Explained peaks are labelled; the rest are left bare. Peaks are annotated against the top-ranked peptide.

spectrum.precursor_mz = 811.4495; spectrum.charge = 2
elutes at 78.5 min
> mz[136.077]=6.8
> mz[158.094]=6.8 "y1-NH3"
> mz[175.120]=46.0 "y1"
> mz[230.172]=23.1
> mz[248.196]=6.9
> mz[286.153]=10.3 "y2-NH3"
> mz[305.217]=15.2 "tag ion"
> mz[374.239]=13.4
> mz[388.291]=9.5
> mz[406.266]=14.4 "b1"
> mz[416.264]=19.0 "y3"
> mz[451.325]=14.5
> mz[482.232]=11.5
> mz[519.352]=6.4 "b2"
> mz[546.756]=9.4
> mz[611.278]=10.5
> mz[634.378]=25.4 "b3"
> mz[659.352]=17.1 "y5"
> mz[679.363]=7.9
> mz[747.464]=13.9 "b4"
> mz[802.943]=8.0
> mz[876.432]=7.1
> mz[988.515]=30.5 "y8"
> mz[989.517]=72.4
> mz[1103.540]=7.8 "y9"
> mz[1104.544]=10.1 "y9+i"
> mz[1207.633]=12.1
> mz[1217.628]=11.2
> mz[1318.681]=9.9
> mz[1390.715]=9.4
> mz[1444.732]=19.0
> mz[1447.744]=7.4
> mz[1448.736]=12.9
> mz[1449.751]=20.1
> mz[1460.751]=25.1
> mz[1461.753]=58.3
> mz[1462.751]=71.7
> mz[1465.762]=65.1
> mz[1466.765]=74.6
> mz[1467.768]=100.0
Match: [TMTpro]-TLDISENEIQR (confidence 0.99)
Molecular formula: C62[13C]7H117N17[15N]2O25
Calculated mass: 1620.8644 Da
Mass error: +12.4 ppm
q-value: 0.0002
Organism: Mus musculus

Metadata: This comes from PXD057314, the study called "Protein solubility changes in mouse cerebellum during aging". The sample analysed here came from Mus musculus. Conditions of this sample: run type: fraction series; material: cerebellum; fraction: 42. The enzyme used for digestion was trypsin. The fragmentation method was HCD, and the measurements were made on Orbitrap Exploris 480.